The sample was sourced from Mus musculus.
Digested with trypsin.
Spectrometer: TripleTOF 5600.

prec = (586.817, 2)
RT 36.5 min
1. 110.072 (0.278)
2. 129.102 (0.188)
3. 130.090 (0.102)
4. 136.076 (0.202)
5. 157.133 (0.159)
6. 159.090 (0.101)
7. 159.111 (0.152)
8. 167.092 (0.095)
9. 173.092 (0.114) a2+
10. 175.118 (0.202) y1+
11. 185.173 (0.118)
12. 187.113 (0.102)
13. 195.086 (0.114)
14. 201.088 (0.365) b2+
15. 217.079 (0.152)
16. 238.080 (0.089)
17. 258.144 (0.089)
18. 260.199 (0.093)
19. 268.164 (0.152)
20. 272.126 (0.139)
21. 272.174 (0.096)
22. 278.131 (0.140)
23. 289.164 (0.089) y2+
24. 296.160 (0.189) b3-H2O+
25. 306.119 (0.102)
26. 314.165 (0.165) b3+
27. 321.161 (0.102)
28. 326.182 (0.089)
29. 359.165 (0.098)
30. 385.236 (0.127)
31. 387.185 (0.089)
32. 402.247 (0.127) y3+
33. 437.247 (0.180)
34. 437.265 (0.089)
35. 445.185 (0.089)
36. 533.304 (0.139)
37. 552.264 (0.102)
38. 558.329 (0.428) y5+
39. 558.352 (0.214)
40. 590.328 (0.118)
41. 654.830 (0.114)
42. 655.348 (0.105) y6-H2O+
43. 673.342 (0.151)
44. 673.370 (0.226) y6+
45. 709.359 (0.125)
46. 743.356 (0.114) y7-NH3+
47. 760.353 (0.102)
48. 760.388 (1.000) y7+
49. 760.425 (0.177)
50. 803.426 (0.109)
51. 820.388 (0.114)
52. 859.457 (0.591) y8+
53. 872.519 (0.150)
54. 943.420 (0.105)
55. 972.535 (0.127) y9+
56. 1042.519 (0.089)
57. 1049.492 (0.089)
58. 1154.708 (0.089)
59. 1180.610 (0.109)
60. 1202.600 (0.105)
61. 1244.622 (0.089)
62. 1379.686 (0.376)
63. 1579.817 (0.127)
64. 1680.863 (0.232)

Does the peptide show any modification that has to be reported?
No modifications to list.

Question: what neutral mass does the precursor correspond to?
M = (m/z − 1.00728) × 2 = 1171.619 Da.

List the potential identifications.
EALVSDGVLNR (very high, 99%)

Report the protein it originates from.
Intraflagellar transport protein 52 homolog (Ift52, Q62559), residues 128 to 138.